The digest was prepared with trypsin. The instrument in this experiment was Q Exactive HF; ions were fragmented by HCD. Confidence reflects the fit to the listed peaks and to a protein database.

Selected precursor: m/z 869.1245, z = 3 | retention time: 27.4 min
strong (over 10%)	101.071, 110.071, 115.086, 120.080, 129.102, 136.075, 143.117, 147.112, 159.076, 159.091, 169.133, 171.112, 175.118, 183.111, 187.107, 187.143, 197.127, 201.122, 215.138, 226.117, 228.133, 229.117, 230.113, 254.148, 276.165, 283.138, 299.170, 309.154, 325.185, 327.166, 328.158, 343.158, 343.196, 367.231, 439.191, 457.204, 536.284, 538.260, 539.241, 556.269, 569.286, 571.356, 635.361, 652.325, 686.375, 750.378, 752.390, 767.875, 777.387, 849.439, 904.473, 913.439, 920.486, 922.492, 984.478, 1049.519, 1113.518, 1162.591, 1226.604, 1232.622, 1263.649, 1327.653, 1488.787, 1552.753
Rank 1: EVNNVLGLTLPQTLEAYDVM(ox)LTR
Confidence: 0.99
Runners-up: nothing close
PTMs: oxidation on M20 | Formula: C114H189N29O38S | Calculated mass: 2604.3469 Da | Matched intensity: 56% | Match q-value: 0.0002 | Observed mass: 2604.352 Da
Peak assignments: imm. Y at 136.075, int(PQT-H2O) at 309.154, y1 at 175.118, y8 at 984.478, int(PQT) at 327.166, y9 at 1113.518, imm. Q at 101.071, y7 at 913.439, y9-CH4SO at 1049.519, a2 at 201.122, y7-CH4SO at 849.439, y6 at 750.378, b5 at 556.269, b5-H2O at 538.260, int(VNN) at 328.158, b9-H2O at 922.492, int(QTL-H2O) at 325.185, y5-CH4SO at 571.356, int(QTL) at 343.196, b5-NH3 at 539.241, b6-NH3 at 652.325, b2 at 229.117, y10 at 1226.604, y11 at 1327.653, b4-H2O at 439.191, y13-H2O^2 at 767.875, y11-CH4SO at 1263.649, y13 at 1552.753, y6-CH4SO at 686.375, y2 at 276.165, b3 at 343.158, b4 at 457.204, y4 at 536.284